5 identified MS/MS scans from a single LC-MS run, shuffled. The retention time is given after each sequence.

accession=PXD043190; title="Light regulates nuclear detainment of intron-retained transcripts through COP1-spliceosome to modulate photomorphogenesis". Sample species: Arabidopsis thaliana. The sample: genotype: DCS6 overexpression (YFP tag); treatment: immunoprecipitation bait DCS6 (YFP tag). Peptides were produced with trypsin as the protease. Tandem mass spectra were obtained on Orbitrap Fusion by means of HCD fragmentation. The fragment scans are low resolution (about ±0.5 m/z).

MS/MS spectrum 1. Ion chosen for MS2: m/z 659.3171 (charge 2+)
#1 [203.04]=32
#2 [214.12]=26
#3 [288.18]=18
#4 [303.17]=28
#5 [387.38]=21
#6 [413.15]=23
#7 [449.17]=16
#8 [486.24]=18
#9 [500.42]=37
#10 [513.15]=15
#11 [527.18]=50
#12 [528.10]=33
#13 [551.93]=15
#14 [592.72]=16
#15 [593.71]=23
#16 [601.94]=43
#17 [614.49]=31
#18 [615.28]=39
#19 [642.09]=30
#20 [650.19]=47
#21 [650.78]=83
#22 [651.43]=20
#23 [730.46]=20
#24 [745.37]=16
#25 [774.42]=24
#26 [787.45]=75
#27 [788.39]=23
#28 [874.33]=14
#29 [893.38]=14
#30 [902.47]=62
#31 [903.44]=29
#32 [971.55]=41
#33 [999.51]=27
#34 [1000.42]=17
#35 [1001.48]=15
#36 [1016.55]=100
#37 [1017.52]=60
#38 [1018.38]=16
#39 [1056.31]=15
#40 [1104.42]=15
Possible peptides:
#1 SDVNDGDDLVIR [0.99]
Peaks accounted for:
288.18: y_2+
387.38: y_3+
500.42: y_4+
615.28: y_5+
730.46: y_6+
787.45: y_7+
902.47: y_8+
1016.55: y_9+
203.04: b_2+
999.51: y_9-NH3+
513.15: b_5-H2O+
650.19: prec-H2O++
788.39: y_7+ M+1
903.44: y_8+ M+1
1000.42: y_9-NH3+ M+1
1017.52: y_9+ M+1
RT: 43.9 min

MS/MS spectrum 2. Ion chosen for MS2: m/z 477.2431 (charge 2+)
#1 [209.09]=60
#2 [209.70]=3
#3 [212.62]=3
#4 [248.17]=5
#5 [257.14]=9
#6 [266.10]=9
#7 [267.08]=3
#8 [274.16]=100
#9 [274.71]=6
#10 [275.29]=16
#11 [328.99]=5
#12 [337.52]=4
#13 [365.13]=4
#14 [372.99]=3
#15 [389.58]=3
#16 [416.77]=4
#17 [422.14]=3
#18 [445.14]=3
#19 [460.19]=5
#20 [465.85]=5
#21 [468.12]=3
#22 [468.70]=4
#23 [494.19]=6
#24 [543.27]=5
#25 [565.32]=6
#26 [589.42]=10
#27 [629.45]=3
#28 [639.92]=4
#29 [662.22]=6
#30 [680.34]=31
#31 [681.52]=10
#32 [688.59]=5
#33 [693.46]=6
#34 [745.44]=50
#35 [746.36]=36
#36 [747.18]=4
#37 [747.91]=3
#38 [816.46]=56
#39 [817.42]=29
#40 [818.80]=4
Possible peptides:
#1 HAGVEADVR [0.99]
Peaks accounted for:
274.16: y_2+
460.19: y_4+
589.42: y_5+
745.44: y_7+
816.46: y_8+
209.09: b_2+
266.10: b_3+
365.13: b_4+
494.19: b_5+
565.32: b_6+
680.34: b_7+
257.14: y_2-NH3+
248.17: b_3-H2O+
662.22: b_7-H2O+
681.52: b_7+ M+1
817.42: y_8+ M+1
RT: 20.9 min

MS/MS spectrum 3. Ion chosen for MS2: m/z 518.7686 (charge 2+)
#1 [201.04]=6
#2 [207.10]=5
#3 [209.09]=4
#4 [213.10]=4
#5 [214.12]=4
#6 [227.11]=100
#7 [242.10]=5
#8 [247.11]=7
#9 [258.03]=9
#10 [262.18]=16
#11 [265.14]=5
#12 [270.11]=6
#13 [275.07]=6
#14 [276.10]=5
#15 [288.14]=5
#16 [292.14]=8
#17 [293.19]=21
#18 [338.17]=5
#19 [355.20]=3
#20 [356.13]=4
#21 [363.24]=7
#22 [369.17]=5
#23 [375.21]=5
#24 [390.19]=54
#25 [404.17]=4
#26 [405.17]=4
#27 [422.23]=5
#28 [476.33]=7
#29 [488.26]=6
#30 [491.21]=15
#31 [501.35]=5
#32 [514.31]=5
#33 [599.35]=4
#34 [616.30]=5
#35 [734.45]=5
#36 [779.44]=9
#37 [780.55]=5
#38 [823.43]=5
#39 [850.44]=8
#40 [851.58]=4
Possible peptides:
#1 DAAYQIIKD [0.99]
Peaks accounted for:
262.18: y_2+
375.21: y_3+
488.26: y_4+
616.30: y_5+
779.44: y_6+
390.19: y_6++
850.44: y_7+
258.03: b_3+
599.35: y_5-NH3+
780.55: y_6+ M+1
851.58: y_7+ M+1
RT: 44.1 min

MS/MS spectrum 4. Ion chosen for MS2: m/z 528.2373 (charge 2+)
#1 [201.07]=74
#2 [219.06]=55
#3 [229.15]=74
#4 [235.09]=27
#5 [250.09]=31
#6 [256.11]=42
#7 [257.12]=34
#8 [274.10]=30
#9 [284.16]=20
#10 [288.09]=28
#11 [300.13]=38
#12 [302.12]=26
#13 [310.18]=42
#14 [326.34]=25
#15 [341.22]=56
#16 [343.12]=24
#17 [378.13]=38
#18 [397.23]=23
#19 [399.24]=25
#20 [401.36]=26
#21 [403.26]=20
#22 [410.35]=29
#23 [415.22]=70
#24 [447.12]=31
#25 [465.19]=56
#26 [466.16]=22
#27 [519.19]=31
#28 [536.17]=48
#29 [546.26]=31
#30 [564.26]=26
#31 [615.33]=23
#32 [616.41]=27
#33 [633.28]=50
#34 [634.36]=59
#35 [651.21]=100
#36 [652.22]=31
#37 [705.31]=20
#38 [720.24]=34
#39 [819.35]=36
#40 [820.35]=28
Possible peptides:
#1 WSFDDVSVT [0.99]
Peaks accounted for:
219.06: y_2+
274.10: b_2+
536.17: b_4+
651.21: b_5+
288.09: y_3-H2O+
256.11: b_2-H2O+
403.26: b_3-H2O+
519.19: prec-H2O++
652.22: b_5+ M+1
RT: 68.4 min

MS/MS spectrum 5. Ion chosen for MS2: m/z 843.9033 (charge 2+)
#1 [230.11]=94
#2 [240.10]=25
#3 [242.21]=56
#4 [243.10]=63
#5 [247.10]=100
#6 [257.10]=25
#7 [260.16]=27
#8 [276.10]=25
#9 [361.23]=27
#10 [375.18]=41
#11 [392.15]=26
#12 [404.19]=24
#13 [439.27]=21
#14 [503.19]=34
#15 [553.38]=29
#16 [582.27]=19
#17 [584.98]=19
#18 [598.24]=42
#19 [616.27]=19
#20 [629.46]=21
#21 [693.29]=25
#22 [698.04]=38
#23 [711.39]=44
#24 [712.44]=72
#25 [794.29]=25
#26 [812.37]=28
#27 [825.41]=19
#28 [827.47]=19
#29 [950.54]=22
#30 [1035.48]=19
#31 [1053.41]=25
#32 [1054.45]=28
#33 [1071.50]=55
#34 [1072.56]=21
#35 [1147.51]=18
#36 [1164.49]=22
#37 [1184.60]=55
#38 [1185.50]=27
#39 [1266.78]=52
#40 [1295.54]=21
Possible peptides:
#1 VM(ox)QQIDEDHTLTQL [0.99]
Peaks accounted for:
260.16: y_2+
361.23: y_3+
712.44: y_6+
827.47: y_7+
1071.50: y_9+
1184.60: y_10+
794.29: y_13++
247.10: b_2+
375.18: b_3+
503.19: b_4+
616.27: b_5+
242.21: y_2-H2O+
243.10: y_2-NH3+
1053.41: y_9-H2O+
1054.45: y_9-NH3+
1295.54: y_11-NH3+
598.24: b_5-H2O+ or b_10-H2O++
1072.56: y_9+ M+1
1185.50: y_10+ M+1
RT: 50.0 min